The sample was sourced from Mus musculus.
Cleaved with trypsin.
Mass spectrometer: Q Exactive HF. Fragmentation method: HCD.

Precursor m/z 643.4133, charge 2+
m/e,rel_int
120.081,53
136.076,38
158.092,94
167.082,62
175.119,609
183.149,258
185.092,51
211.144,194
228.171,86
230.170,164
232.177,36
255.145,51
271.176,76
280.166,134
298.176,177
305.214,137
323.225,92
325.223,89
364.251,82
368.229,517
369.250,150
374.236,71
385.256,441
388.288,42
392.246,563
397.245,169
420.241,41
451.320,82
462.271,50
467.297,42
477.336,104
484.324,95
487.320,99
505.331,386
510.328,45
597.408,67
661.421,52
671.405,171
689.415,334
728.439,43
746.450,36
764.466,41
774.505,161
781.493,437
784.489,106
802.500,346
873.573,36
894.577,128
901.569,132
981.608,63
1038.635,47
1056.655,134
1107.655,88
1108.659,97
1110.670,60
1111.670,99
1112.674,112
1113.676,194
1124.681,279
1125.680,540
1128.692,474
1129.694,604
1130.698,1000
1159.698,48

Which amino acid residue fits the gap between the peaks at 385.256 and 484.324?
The residue mass of valine (V) is 99.068, which matches the gap of 99.068.

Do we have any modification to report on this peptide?
Yes. To report: a TMTpro tag on the N-terminus.

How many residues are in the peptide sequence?
The peptide is 9 residues long.

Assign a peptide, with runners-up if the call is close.
(tmtpro)-SLPSLVPLR - 99%

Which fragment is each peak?
175.119 y1
392.246 b1
368.229 y3-17
385.256 y3
781.493 y7
505.331 b2
802.500 b5
689.415 b4
183.149 internal LP-28
211.144 internal LP
298.176 internal LPS
671.405 b4-18
397.245 internal PSLV
774.505 a5
305.214 cleaved tag
280.166 internal LPS-18
901.569 b6
894.577 y8
784.489 b5-18
477.336 a2
487.320 b2-18
484.324 y4
158.092 y1-17
364.251 a1
271.176 y2-17
597.408 y5
167.082 internal PS-18
661.421 a4
185.092 internal PS
467.297 y4-17
764.466 y7-17
873.573 a6